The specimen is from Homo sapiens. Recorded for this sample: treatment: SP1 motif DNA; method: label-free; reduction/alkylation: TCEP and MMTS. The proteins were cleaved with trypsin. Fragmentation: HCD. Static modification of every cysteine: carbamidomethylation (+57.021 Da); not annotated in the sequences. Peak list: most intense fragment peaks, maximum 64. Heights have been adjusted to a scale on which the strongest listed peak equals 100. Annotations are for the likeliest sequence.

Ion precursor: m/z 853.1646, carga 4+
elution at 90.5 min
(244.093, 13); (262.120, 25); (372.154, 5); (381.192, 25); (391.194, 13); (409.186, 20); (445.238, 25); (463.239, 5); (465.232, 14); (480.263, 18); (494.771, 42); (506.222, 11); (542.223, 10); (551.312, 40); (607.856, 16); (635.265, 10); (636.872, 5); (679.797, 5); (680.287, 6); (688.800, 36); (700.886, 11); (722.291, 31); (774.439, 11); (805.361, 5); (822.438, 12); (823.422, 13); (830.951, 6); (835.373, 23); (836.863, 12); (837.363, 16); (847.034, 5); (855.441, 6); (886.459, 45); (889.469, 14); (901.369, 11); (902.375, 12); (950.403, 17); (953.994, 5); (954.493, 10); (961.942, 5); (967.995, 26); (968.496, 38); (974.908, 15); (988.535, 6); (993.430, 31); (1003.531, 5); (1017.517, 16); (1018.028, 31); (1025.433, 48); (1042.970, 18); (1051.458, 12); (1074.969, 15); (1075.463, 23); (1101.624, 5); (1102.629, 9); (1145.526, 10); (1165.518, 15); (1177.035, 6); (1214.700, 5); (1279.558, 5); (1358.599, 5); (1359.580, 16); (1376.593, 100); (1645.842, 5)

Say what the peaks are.
391.194 y3
506.222 y4
635.265 y5
722.291 y6
835.373 y7
950.403 y8
1051.458 y9
1165.518 y10
1279.558 y11
1376.593 y12
688.800 y12(2+)
465.232 b4
774.439 b7
889.469 b8
445.238 b8(2+)
988.535 b9
494.771 b9(2+)
1101.624 b10
551.312 b10(2+)
1214.700 b11
607.856 b11(2+)
700.886 b13(2+)
822.438 b15(2+)
886.459 b16(2+)
967.995 b17(2+)
1017.517 b18(2+)
409.186 y7-H2O(2+)
1358.599 y12-H2O
1359.580 y12-NH3
679.797 y12-H2O(2+)
680.287 y12-NH3(2+)
244.093 QD internal
372.154 QDQ internal
542.223 PNNTD internal
968.496 b17(2+) 13C

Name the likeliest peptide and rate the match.
1. NGRHPVIDVLLGEQDQYVPNNTDLSEDSER | 99%